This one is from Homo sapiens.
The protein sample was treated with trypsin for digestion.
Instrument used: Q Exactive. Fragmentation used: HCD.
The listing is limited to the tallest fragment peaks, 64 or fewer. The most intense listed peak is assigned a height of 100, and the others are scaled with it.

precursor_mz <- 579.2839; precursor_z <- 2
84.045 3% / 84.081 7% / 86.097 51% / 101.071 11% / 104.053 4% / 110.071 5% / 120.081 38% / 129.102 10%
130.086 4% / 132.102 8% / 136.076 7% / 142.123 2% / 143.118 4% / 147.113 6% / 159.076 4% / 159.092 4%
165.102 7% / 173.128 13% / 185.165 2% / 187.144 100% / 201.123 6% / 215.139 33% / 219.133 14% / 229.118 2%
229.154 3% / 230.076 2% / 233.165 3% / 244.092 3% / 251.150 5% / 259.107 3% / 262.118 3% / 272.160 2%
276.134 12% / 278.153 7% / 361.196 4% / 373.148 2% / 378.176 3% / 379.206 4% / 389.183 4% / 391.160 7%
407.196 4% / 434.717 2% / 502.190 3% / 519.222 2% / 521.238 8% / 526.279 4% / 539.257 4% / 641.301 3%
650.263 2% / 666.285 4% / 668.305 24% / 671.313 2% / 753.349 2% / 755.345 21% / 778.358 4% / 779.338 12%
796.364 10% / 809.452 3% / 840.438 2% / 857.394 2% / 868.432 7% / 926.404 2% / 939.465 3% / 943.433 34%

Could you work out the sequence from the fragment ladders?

Precursor at m/z 579.2839 and 2+, hence neutral mass 1156.553 Da.

y-ion series, C-terminus onward, starting at 19.018 (water plus a proton):
y1 147.113: +128.095 = K
y2 278.153: +131.040 = M
y3 407.196: +129.043 = E
y4 521.238: +114.042 = N
y5 668.305: +147.067 = F
y6 796.364: +128.059 = Q
y7 943.433: +147.069 = F
End of the y ladder to MH+: 214.13 = maybe L/I + T; order not shown

The steps fix <gap 214.13>FQFNEMK, where a mass stands for residues that they leave open.

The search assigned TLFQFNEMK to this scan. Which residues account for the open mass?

The gap of 214.13 is TL, calculated 214.132.
Whole peptide: calculated 1156.559 Da, measured 1156.553.

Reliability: probable
Ion assignments: E-H2O immonium = 84.045 | K-NH3 immonium = 84.081 | L/I immonium = 86.097 | Q immonium = 101.071 | M immonium = 104.053 | F immonium = 120.081 | y1-H2O = 129.102 | y1-NH3 = 130.086 | y1 = 147.113 | a2 = 187.144 | b2 = 215.139 | internal-NE = 244.092 | internal-FN = 262.118 | internal-FQ = 276.134 | y2 = 278.153 | internal-FNE-H2O = 373.148 | y3-H2O = 389.183 | internal-FNE = 391.160 | y3 = 407.196 | internal-QFNE = 519.222 | y4 = 521.238 | y5 = 668.305 | y6-H2O = 778.358 | y6-NH3 = 779.338 | y6 = 796.364 | y7-NH3 = 926.404 | y7 = 943.433